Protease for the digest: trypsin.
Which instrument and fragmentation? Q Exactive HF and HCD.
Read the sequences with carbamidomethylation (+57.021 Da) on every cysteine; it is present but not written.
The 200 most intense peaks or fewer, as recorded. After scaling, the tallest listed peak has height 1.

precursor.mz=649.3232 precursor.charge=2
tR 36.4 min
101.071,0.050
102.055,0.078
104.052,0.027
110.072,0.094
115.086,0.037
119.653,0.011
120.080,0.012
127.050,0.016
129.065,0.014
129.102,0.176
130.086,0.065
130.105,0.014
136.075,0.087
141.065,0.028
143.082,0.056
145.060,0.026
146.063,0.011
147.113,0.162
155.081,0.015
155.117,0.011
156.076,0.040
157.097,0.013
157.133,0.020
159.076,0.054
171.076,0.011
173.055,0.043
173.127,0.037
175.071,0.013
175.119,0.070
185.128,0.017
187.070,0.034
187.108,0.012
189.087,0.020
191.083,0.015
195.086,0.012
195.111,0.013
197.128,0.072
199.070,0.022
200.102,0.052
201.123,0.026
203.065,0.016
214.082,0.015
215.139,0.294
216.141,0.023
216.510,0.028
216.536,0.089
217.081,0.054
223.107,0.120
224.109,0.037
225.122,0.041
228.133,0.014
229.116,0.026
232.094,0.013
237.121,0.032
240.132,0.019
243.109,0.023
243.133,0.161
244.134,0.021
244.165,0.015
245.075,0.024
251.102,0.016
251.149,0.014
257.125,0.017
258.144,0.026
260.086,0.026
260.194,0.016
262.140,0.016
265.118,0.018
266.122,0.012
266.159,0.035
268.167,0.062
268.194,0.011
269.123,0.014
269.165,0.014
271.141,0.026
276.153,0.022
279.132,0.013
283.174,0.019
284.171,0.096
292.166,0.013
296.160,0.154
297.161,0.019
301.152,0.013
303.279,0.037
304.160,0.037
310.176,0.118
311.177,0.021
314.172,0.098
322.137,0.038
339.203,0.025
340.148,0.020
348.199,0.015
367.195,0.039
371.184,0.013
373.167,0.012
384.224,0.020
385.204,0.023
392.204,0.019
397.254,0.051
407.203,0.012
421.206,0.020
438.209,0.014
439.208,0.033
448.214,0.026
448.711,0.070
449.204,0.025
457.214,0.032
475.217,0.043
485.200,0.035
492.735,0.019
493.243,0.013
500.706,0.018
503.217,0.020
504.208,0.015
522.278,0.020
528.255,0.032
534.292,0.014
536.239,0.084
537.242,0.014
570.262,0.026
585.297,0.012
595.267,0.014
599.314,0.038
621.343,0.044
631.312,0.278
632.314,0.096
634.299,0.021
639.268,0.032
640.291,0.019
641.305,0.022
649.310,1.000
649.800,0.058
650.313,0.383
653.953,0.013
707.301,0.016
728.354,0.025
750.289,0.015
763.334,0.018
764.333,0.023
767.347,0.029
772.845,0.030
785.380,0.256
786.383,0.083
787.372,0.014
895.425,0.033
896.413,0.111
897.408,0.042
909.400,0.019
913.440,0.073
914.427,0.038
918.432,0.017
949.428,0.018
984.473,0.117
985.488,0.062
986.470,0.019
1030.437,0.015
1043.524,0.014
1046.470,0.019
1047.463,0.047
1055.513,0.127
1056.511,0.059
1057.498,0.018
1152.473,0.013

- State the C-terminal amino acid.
  Lysine, K.

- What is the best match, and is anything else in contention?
    ELAAQGESDLHK, 0.99

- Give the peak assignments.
  - y1, 147.11
- y2, 284.17
- y3, 397.25
- y5, 599.31
- y6, 728.35
- y7, 785.38
- y8, 913.44
- y8²⁺, 457.21
- y9, 984.47
- y9²⁺, 492.74
- y10, 1055.51
- y10²⁺, 528.26
- b2, 243.13
- b3, 314.17
- b4, 385.20
- y1-H2O, 129.10
- y1-NH3, 130.09
- y2-H2O, 266.16
- y8-H2O, 895.43
- y8-NH3, 896.41
- y8-H2O²⁺, 448.21
- y8-NH3²⁺, 448.71
- b2-H2O, 225.12
- b3-H2O, 296.16
- b4-H2O, 367.20
- a1, 102.06
- a2, 215.14
- internal-AA-CO, 115.09
- internal-AA, 143.08
- internal-LA-CO, 157.13
- internal-GE-CO, 159.08
- internal-SD-CO, 175.07
- internal-LA, 185.13
- internal-GE, 187.07
- internal-ES-CO, 189.09
- internal-ES-H2O, 199.07
- internal-AQ, 200.10
- internal-DL-CO, 201.12
- internal-SD, 203.07
- internal-ES, 217.08
- internal-DL, 229.12
- internal-LH, 251.15
- internal-AQG, 257.13
- internal-AAQ, 271.14
- internal-LAAQ, 384.22
- immonium Q, 101.07
- immonium H, 110.07
- y1-H2O iso1, 130.11
- a2 iso1, 216.14
- b2 iso1, 244.13
- b3-H2O iso1, 297.16
- y7 iso1, 786.38
- y8-NH3 iso1, 897.41
- y10 iso1, 1056.51

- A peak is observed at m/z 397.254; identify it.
  The identity of the m/z 397.254 peak is y3: the last 3 residues (LHK), charge 1+.